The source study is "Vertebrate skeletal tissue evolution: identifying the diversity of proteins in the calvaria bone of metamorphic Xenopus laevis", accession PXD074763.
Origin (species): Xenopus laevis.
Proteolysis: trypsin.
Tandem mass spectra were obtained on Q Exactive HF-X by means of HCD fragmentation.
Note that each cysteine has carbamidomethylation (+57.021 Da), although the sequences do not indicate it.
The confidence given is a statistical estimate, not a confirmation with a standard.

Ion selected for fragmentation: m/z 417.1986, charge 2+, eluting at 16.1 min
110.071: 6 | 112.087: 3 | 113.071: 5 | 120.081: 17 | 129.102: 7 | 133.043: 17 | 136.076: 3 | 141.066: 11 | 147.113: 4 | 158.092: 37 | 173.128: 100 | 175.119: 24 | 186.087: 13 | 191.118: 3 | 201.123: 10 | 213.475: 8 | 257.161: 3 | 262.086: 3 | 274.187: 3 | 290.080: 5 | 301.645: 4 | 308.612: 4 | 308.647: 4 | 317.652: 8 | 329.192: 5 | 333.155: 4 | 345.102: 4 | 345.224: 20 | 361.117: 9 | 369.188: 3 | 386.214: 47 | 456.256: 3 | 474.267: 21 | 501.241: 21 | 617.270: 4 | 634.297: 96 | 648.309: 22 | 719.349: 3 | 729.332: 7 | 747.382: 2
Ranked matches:
  NAFDGPGR | 99%
Elemental formula: C35H52N12O12; Precursor mass error: -0.1 ppm; Matched intensity: 35%; Bond coverage: 6 of 7; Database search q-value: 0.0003; Protein: Matrix metalloproteinase-18-like (LOC108699276, A0A1L8FB35); Location: 219-226; Residues whose order the peaks leave open: P6-G7
Ions assigned: 112.087 [Imm-R-NH3] | 120.081 [Imm-F] | 158.092 [a2] | 175.119 [y1] | 186.087 [b2] | 329.192 [y3] | 333.155 [b3] | 369.188 [y4-NH3] | 386.214 [y4] | 501.241 [y5] | 648.309 [y6] | 719.349 [y7]